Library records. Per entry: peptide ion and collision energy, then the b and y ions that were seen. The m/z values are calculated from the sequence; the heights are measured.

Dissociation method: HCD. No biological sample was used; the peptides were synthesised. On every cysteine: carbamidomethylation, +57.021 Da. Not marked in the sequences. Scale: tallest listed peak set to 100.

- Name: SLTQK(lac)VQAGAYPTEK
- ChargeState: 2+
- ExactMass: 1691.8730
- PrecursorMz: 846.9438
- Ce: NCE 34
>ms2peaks
147.113 = 12 [y1]
201.123 = 18 [b2]
276.155 = 7 [y2]
302.171 = 7 [b3]
377.203 = 5 [y3]
429.240 = 4 [b7^2]
430.230 = 17 [b4]
474.256 = 100 [y4]
630.346 = 7 [b5]
637.319 = 14 [y5]
696.362 = 2 [y12^2]
708.356 = 3 [y6]
729.414 = 2 [b6]
765.378 = 17 [y7]
803.428 = 17 [y14^2]
836.415 = 21 [y8]
928.510 = 3 [b8]
964.473 = 20 [y9]
1063.542 = 25 [y10]
1263.658 = 15 [y11]
1391.717 = 3 [y12]

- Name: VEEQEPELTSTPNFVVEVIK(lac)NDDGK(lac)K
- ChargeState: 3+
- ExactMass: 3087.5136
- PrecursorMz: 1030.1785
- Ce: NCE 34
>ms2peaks
147.113 = 21 [y1]
229.118 = 49 [b2]
347.229 = 12 [y2]
358.161 = 16 [b3]
404.250 = 49 [y3]
474.735 = 3 [y7^2]
486.219 = 18 [b4]
519.277 = 31 [y4]
531.277 = 4 [y8^2]
615.262 = 52 [b5]
634.304 = 30 [y5]
712.315 = 4 [b6]
748.347 = 87 [y6]
841.357 = 10 [b7]
948.463 = 100 [y7]
954.441 = 25 [b8]
1055.489 = 15 [b9]
1061.547 = 82 [y8]
1142.521 = 2 [b10]
1160.616 = 44 [y9]
1243.569 = 11 [b11]
1289.658 = 58 [y10]
1388.727 = 52 [y11]
1430.709 = 2 [y24^2]
1454.665 = 5 [b13]
1487.795 = 14 [y12]
1601.733 = 4 [b14]
1634.864 = 5 [y13]
1845.959 = 8 [y15]

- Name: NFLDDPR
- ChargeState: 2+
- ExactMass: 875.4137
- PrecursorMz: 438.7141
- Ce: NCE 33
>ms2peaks
175.119 = 18 [y1]
262.119 = 5 [b2]
272.172 = 100 [y2]
375.203 = 2 [b3]
387.199 = 3 [y3]
502.226 = 4 [y4]
615.310 = 6 [y5]
762.378 = 1 [y6]

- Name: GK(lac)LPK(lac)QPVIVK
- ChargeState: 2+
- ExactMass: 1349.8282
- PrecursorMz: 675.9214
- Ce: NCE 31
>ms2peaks
147.113 = 9 [y1]
246.181 = 7 [y2]
258.145 = 100 [b2]
359.265 = 3 [y3]
371.229 = 25 [b3]
458.334 = 1 [y4]
468.282 = 1 [b4]
490.811 = 48 [y8^2]
547.353 = 10 [y9^2]
555.386 = 21 [y5]
668.398 = 1 [b5]
683.445 = 6 [y6]
796.456 = 2 [b6]
883.561 = 4 [y7]
980.614 = 70 [y8]
992.578 = 1 [b8]
1093.698 = 12 [y9]

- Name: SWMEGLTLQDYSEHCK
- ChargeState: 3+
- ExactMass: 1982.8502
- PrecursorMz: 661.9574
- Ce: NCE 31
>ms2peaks
147.113 = 13 [y1]
274.119 = 100 [b2]
307.143 = 20 [y2]
405.159 = 5 [b3]
412.174 = 2 [y6^2]
444.202 = 16 [y3]
469.687 = 2 [y7^2]
533.717 = 4 [y8^2]
573.245 = 9 [y4]
590.259 = 11 [y9^2]
591.223 = 1 [b5]
640.782 = 10 [y10^2]
660.277 = 14 [y5]
697.324 = 5 [y11^2]
704.307 = 2 [b6]
725.835 = 9 [y12^2]
790.357 = 9 [y13^2]
823.340 = 16 [y6]
855.877 = 6 [y14^2]
938.367 = 31 [y7]
948.916 = 1 [y15^2]
1066.426 = 28 [y8]
1179.510 = 14 [y9]
1280.558 = 14 [y10]
1393.642 = 1 [y11]
1450.663 = 1 [y12]
1579.706 = 1 [y13]

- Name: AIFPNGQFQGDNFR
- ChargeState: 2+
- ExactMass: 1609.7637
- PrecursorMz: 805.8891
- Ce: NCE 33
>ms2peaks
175.119 = 18 [y1]
185.128 = 45 [b2]
322.187 = 6 [y2]
332.197 = 3 [b3]
436.230 = 35 [y3]
551.257 = 5 [y4]
591.768 = 1 [y10^2]
608.279 = 45 [y5]
640.294 = 42 [y11^2]
713.829 = 14 [y12^2]
736.337 = 33 [y6]
883.406 = 56 [y7]
1011.464 = 11 [y8]
1068.486 = 49 [y9]
1182.529 = 38 [y10]
1279.581 = 100 [y11]
1426.650 = 10 [y12]

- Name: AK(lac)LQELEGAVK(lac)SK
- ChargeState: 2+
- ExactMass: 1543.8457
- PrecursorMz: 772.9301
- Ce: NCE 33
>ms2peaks
147.113 = 17 [y1]
234.145 = 16 [y2]
272.160 = 100 [b2]
385.245 = 28 [b3]
434.261 = 42 [y3]
513.303 = 6 [b4]
533.329 = 15 [y4]
604.366 = 7 [y5]
642.346 = 9 [b5]
661.388 = 34 [y6]
755.430 = 5 [b6]
790.430 = 31 [y7]
903.515 = 28 [y8]
1032.557 = 37 [y9]
1160.616 = 36 [y10]
1273.700 = 54 [y11]

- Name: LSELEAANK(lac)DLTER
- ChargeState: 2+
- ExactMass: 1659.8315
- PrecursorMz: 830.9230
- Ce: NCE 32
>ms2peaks
175.119 = 100 [y1]
201.123 = 42 [b2]
304.162 = 11 [y2]
330.166 = 44 [b3]
405.209 = 11 [y3]
474.243 = 23 [y7^2]
518.293 = 2 [y4]
572.280 = 1 [b10^2]
572.293 = 1 [b5]
633.320 = 22 [y5]
643.330 = 3 [b6]
833.436 = 16 [y6]
947.479 = 34 [y7]
1018.516 = 35 [y8]
1089.553 = 52 [y9]
1218.596 = 63 [y10]
1331.680 = 13 [y11]
1357.685 = 2 [b12]
1460.723 = 3 [y12]
1547.755 = 1 [y13]

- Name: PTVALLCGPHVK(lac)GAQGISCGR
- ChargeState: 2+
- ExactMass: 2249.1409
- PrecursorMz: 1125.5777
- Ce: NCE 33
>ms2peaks
199.108 = 21 [b2]
298.176 = 20 [b3]
369.213 = 100 [b4]
482.297 = 26 [b5]
1495.743 = 56 [y14]

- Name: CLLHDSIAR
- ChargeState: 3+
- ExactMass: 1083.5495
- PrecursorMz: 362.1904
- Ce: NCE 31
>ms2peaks
123.582 = 1 [y2^2]
175.119 = 26 [y1]
180.124 = 1 [y3^2]
246.156 = 55 [y2]
262.636 = 15 [b4^2]
274.122 = 13 [b2]
320.150 = 5 [b5^2]
349.683 = 100 [y6^2]
359.240 = 15 [y3]
363.666 = 3 [b6^2]
387.206 = 5 [b3]
406.225 = 40 [y7^2]
420.208 = 5 [b7^2]
446.272 = 30 [y4]
462.767 = 16 [y8^2]
561.299 = 64 [y5]
639.292 = 2 [b5]
698.358 = 16 [y6]
726.324 = 4 [b6]
811.442 = 1 [y7]